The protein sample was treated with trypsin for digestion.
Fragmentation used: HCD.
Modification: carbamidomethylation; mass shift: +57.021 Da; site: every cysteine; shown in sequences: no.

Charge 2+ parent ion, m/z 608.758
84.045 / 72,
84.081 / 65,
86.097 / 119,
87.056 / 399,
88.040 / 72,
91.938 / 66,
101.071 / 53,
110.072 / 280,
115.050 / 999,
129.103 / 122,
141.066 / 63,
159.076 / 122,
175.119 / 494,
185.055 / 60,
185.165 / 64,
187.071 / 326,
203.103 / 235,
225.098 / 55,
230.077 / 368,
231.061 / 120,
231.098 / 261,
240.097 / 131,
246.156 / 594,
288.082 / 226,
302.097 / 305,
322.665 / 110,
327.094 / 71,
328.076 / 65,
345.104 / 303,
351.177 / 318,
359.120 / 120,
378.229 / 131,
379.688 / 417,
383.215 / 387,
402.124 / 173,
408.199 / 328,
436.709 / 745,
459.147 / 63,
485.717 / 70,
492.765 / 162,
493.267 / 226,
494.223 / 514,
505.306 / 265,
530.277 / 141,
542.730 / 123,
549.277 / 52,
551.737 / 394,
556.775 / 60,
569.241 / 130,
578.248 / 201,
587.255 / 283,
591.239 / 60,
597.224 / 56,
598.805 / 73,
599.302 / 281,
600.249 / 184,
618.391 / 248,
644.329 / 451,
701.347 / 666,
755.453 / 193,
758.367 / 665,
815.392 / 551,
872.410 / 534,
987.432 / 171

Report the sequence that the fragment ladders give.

Converting the precursor at m/z 608.758 (2+) to neutral mass gives 1215.501 Da.

y ladder (C-terminus first), start = water + proton (19.018):
y1 175.119: +156.101 = R
y2 246.156: +71.037 = A
y3 383.215: +137.059 = H
y? 644.329: +261.114 = maybe F + N; order not shown
y? 701.347: +57.018 = G
y? 758.367: +57.020 = G
y? 815.392: +57.025 = G
y? 872.410: +57.018 = G
y? 987.432: +115.022 = D
Mass difference, last y ion to MH+: 229.08 = maybe D + N; order not shown

Reading from the N-terminal end, the b series starts at a proton (1.007):
b? 115.050: +114.043 = tentatively N, or G + G
b? 230.077: +115.027 = D
b? 345.104: +115.027 = D
b? 402.124: +57.020 = G
b? 459.147: +57.023 = G

These steps get as far as [114.043 Da]DDGGGG[261.114 Da]HAR, leaving the gaps open.

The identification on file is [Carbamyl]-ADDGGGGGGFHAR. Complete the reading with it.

[Carbamyl]-A accounts for the 114.043 gap (calc. 114.043).
GGF accounts for the 261.114 gap (calc. 261.111).
Its calculated mass is 1215.502 Da, and the precursor gives 1215.501.

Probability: 99%
Marked peaks: [(175.12, "y(1)"), (246.16, "y(2)"), (383.22, "y(3)"), (644.33, "y(6)"), (322.67, "y(6)^2"), (701.35, "y(7)"), (351.18, "y(7)^2"), (758.37, "y(8)"), (379.69, "y(8)^2"), (815.39, "y(9)"), (408.20, "y(9)^2"), (872.41, "y(10)"), (436.71, "y(10)^2"), (987.43, "y(11)"), (494.22, "y(11)^2"), (551.74, "y(12)^2"), (115.05, "b(1)"), (230.08, "b(2)"), (345.10, "b(3)"), (402.12, "b(4)"), (459.15, "b(5)"), (542.73, "y(12)-H2O^2"), (327.09, "b(3)-H2O"), (87.06, "a(1)"), (600.25, "prec-NH3^2"), (231.06, "int. DD"), (288.08, "int. DDG"), (88.04, "imm. D"), (110.07, "imm. H")]